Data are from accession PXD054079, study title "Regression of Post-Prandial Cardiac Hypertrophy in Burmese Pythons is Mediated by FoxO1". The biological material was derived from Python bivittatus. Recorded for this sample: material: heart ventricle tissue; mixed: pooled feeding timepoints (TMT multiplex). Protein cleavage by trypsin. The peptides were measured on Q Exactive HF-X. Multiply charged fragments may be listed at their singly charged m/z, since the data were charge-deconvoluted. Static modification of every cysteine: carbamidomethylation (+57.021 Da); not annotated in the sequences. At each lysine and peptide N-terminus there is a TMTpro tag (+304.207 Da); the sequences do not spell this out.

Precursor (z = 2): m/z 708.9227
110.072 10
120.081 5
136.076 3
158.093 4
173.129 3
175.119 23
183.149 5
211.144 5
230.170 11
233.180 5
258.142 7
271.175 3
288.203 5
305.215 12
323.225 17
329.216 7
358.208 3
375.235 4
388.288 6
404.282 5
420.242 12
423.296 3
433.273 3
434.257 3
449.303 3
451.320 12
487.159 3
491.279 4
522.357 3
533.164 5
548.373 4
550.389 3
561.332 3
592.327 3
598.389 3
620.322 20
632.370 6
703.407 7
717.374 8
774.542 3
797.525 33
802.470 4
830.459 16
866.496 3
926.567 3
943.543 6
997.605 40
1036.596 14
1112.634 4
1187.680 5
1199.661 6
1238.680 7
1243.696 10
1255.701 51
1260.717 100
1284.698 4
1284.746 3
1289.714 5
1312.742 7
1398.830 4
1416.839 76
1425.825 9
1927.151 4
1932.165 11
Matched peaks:
* 158.093 = y1-NH3+
* 175.119 = y1+
* 271.175 = y2-NH3+
* 288.203 = y2+
* 305.215 = whole tag
* 358.208 = y3-NH3+
* 375.235 = y3+
* 420.242 = b1+
* 423.296 = int. PILV
* 491.279 = b2+
* 592.327 = a3+
* 620.322 = b3+
* 717.374 = b4+
* 797.525 = y7+
* 802.470 = a5+
* 830.459 = b5+
* 926.567 = y8+
* 943.543 = b6+
* 997.605 = y9+
* 1416.839 = p+
Peptide: DAEPILVSLR
Reliability: very high, 99%
Mods: only the fixed ones
Elemental formula: C57[13C]7H110N14[15N]2O19
Mass error: -0.0 ppm
Backbone bonds with an ion: 9 of 9
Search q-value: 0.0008
Taxon: Python bivittatus
Neutral mass: 1415.831 Da